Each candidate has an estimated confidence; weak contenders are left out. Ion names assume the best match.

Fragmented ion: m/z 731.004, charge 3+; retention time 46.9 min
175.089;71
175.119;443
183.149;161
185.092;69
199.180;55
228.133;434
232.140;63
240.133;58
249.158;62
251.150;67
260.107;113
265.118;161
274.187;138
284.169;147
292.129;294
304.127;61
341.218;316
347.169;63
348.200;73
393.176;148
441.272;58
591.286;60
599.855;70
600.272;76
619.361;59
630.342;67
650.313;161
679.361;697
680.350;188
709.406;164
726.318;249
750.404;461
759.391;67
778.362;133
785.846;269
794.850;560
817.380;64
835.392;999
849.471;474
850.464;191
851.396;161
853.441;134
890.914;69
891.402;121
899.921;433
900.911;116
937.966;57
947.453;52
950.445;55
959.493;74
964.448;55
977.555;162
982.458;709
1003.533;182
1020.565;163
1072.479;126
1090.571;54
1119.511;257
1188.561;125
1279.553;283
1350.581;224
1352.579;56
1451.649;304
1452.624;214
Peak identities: 175.12 y(1); 274.19 y(2); 650.31 y(5); 778.36 y(6); 835.39 y(7); 982.46 y(8); 1119.51 y(9); 1279.55 y(10); 1350.58 y(11); 1451.65 y(12); 726.32 y(12)(2+); 794.85 y(13)(2+); 851.40 y(14)(2+); 899.92 y(15)(2+); 950.45 y(16)(2+); 292.13 b(3); 393.18 b(4); 1072.48 b(10); 785.85 y(13)-H2O(2+); 890.91 y(15)-H2O(2+); 891.40 y(15)-NH3(2+); 251.15 internal-LH; 260.11 internal-QM; 265.12 internal-YT; 348.20 internal-PLH
Candidates, best first:
1. AGYTPLHTAC[+57.0215]HFGQMNMVR	firm
Modifications: carbamidomethylation on C10; Molecular formula: C94H143N29O26S3; Backbone bonds with an ion: 14 of 18; Source protein: Ankyrin (DPMN_032706, A0A9D4RKC4); Position in protein: 715-733; Neutral mass: 2189.990 Da; Order not shown by the fragments: A1-Y3, M15-M17

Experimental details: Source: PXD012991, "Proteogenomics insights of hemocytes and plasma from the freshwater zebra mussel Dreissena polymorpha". The analysed material came from Dreissena polymorpha. The digestion used trypsin. Acquired on Q Exactive.